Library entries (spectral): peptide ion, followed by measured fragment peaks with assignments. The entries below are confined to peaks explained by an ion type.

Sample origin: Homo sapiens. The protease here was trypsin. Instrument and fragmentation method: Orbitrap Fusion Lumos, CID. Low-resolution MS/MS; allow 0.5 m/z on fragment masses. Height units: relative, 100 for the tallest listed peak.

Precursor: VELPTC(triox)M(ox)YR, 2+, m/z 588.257
1002.44 <2.0> b8 iso1
1001.44 <4.9> b8
948.46 <1.6> y7 iso1
947.45 <3.7> y7
839.41 <1.7> b7 iso1
838.35 <5.1> b7
835.36 <37.8> y6 iso1
834.37 <100.0> y6
636.23 <2.8> y4
540.33 <1.7> b5
342.26 <37.3> b3
338.18 <12.5> y2
314.26 <1.3> a3
229.12 <39.2> b2
201.17 <9.1> a2
175.14 <2.4> y1
Confidence: strong

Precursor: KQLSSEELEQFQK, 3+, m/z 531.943
915.49 <19.5> b8
803.43 <38.7> b7 iso1
802.45 <70.4> b7
793.50 <15.6> y6 iso1
792.38 <27.4> y6
775.46 <13.9> y6-NH3
724.58 <47.3> b12++ or y12-H2O++
680.35 <37.7> y5 iso1
679.40 <100.0> y5
673.37 <19.3> b6
663.23 <13.5> y5-NH3 iso1
662.34 <41.2> y5-NH3
661.39 <14.2> y5-H2O
586.78 <15.4> b10++
550.26 <65.0> y4
522.87 <39.0> b9++
458.28 <23.9> b8++
457.18 <17.3> b4
423.22 <14.3> y3 iso1
422.25 <37.4> y3
396.80 <34.9> y6++
229.14 <17.9> b4++ or a2
Confidence: very strong